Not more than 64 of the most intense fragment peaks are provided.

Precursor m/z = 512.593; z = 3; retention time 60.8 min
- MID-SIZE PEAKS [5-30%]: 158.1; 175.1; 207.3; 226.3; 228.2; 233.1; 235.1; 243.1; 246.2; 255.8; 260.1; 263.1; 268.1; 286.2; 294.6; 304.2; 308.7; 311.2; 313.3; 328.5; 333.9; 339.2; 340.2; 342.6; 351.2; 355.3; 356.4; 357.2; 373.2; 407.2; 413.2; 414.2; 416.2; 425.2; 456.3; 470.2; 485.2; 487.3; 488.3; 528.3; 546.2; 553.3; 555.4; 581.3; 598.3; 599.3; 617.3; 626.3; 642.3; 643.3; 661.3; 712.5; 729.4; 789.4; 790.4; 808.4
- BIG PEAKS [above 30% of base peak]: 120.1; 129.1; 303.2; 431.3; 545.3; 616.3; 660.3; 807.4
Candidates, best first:
- MKLNELFDNQGAR - near certain, 98%
PTMs: none; Chemical formula: C65H106N20O21S; Monoisotopic mass: 1534.7562 Da; Matched intensity: 71%; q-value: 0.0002; Source protein: Large ribosomal subunit protein uL15 (rplO, A0A147J9D6); Location: 1-13; Precursor neutral mass: 1534.757 Da
Fragment ions:
imm(F): 120.1
y1-NH3: 158.1
y1: 175.1
y2-H2O: 228.2
b2-NH3: 243.1
y2: 246.2
b2: 260.1
y3-NH3: 286.2
y3: 303.2
b5^2: 308.7
b3-H2O: 355.3
b3: 373.2
y4-H2O: 413.2
y4-NH3: 414.2
y4: 431.3
b4-NH3: 470.2
b4: 487.3
y5-NH3: 528.3
y5: 545.3
y5 iso1: 546.2
b9^2: 553.3
b5-H2O: 598.3
b5: 616.3
y6-H2O: 642.3
y6-NH3: 643.3
y6: 660.3
y6 iso1: 661.3
b6: 729.4
y7-H2O: 789.4
y7-NH3: 790.4
y7: 807.4
y7 iso1: 808.4

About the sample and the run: Species listed for the study: Rhizobium sp. Leaf68 and Sphingomonas sp. Leaf257. Proteins were subjected to digestion with trypsin. Acquisition details: instrument Orbitrap Fusion, fragmentation HCD. Fragment m/z values are accurate only to about 0.5.